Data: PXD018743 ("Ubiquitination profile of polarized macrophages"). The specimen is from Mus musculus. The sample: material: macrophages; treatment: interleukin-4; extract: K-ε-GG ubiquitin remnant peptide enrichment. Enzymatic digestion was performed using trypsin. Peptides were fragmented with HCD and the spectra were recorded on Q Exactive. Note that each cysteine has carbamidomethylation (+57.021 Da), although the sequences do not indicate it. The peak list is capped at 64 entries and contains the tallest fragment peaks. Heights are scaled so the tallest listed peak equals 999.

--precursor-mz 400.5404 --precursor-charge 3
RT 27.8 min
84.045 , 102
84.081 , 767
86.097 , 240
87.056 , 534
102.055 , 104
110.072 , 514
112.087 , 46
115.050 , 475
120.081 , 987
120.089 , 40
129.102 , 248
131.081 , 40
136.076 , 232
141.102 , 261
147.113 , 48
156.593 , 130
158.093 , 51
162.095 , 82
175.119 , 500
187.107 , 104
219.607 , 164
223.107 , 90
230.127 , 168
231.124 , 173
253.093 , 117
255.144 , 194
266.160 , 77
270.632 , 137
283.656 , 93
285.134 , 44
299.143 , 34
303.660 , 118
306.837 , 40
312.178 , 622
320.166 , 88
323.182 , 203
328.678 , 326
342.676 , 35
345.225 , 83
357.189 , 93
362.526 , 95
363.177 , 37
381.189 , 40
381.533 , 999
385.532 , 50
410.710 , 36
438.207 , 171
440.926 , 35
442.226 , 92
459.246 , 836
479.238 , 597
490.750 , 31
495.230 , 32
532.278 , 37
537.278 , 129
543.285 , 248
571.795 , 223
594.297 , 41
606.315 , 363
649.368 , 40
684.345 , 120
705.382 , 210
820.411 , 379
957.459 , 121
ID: K[+114.0429]HDVFFHR (firm)
PTMs: a diglycine remnant of ubiquitin on K1 | Theoretical neutral mass: 1198.5996 Da | Mass error: -0.2 ppm | Bonds covered: 7 of 7 | Source protein: Interferon-induced very large GTPase 1 (Gvin1, Q80SU7) | Position in protein: 1083-1090 | Species: Mus musculus | Measured neutral mass: 1198.599 Da
Marked peaks:
110.072 → imm(H)
112.087 → imm(R-NH3)
120.081 → imm(F)
156.593 → y(2)(2+)
158.093 → y(1)-NH3
175.119 → y(1)
230.127 → y(3)(2+)
253.093 → internal HD
285.134 → internal FH
303.660 → y(4)(2+)
312.178 → y(2)
363.177 → b(2)-NH3
410.710 → y(6)(2+)
459.246 → y(3)
479.238 → y(7)(2+)
495.230 → b(3)
594.297 → b(4)
606.315 → y(4)
705.382 → y(5)
820.411 → y(6)